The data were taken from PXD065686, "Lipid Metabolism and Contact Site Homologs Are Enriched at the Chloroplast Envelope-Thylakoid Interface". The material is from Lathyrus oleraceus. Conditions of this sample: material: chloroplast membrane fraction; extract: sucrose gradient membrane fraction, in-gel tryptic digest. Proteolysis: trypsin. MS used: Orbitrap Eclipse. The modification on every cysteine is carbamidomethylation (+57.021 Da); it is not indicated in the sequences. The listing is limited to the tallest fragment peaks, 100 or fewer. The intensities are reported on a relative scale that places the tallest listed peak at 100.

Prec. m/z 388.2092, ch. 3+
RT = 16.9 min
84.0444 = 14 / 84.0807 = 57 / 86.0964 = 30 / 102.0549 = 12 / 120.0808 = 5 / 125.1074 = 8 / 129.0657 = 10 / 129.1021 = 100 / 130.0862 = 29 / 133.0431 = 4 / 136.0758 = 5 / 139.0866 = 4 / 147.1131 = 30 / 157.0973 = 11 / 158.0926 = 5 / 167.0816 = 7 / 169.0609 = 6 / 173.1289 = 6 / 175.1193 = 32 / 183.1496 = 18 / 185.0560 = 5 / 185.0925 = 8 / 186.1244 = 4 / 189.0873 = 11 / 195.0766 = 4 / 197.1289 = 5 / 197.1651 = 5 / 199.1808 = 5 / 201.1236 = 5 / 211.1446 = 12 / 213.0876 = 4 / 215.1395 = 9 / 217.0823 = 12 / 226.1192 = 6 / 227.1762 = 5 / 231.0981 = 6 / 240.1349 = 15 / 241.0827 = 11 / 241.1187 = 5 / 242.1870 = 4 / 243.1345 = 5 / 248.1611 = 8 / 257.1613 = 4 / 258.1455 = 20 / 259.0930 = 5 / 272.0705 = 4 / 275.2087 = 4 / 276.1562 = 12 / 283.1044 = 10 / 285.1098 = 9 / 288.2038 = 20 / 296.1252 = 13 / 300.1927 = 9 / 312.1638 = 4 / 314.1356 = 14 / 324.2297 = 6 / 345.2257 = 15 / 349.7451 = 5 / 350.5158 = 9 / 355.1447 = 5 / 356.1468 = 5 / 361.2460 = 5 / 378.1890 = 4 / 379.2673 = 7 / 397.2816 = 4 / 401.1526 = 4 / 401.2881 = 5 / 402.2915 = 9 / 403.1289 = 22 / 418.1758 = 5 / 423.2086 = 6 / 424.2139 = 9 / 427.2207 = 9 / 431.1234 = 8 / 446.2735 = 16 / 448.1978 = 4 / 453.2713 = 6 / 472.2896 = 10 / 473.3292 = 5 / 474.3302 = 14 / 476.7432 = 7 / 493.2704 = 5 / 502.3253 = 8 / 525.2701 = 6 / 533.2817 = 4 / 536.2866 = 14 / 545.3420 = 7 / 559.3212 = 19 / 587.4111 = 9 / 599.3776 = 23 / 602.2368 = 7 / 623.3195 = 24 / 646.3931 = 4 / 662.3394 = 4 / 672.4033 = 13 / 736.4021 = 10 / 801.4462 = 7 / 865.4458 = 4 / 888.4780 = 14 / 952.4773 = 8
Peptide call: LPSELSGGM[+15.9949]KK, 99%
Formula: C49H87N13O17S | Bond coverage: 9 of 10 | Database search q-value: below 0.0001
Fragment ions:
84.0444 Imm-E-H2O
84.0807 Imm-K-NH3
86.0964 Imm-L/I
102.0549 Imm-E
129.1021 y1-H2O
130.0862 y1-NH3
147.1131 y1
183.1496 a2
211.1446 b2
240.1349 y4^2
258.1455 int. LSG
275.2087 y2
296.1252 int. PSE-H2O
312.1638 y6^2
314.1356 int. PSE
350.5158 y10^3
427.2207 b4
472.2896 y5-CH4SO
476.7432 y9^2
493.2704 y10-CH4SO^2
525.2701 y10^2
536.2866 y5
559.3212 y6-CH4SO
623.3195 y6
672.4033 y7-CH4SO
736.4021 y7
801.4462 y8-CH4SO
865.4458 y8
888.4780 y9-CH4SO
952.4773 y9